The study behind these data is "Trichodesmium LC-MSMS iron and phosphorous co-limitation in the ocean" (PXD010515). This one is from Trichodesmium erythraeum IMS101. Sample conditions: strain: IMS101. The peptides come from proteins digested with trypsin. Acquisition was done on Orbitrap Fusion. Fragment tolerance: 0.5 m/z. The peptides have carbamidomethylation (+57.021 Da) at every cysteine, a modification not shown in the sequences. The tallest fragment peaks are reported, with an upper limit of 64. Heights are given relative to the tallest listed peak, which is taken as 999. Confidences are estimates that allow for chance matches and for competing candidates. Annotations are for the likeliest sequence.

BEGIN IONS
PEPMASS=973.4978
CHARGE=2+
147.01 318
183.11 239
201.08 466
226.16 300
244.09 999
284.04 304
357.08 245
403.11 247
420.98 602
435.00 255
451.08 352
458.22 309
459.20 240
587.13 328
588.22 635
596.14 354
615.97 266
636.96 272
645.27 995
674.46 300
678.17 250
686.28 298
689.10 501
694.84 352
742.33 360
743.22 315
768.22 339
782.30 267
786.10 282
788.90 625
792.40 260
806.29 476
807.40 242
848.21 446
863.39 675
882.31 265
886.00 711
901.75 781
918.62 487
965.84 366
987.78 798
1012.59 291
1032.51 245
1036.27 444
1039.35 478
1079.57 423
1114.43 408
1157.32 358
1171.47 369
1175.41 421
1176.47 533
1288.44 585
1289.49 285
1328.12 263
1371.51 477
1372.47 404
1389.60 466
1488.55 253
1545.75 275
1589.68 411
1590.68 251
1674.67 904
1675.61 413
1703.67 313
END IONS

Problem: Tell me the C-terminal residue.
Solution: K (lysine).

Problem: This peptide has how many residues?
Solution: 17 residues.

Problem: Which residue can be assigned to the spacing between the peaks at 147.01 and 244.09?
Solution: The distance between the peaks is 97.08, which fits the residue mass of proline (P), 97.05.

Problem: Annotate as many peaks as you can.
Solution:
- y1+, 147.01
- b2+, 183.11
- y2-H2O+, 226.16
- y2+, 244.09
- y3+, 357.08
- y4+, 458.22
- b4+, 459.20
- b5+, 588.22
- b12-H2O++, 686.28
- y15++, 882.31
- b10+, 1175.41
- b11+, 1288.44
- b11+ isotope, 1289.49
- b12-H2O+, 1371.51
- b12-H2O+ isotope, 1372.47
- b12+, 1389.60
- b13+, 1488.55
- b14+, 1589.68
- b14+ isotope, 1590.68

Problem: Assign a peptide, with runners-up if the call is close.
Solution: (pyro)-QALYENDRDSITVTIPK, very strong, 99%

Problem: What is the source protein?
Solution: Glucose-6-phosphate isomerase (pgi, Q10XI2), residues 401 to 417.

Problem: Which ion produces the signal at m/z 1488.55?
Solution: m/z 1488.55 is due to b13+, that is, the first 13 residues (QALYENDRDSITV), charge 1+.

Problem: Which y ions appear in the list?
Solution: y1, y2, y3, y4 and y15.

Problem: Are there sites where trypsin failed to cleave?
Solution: 1; cleavage was missed after R8.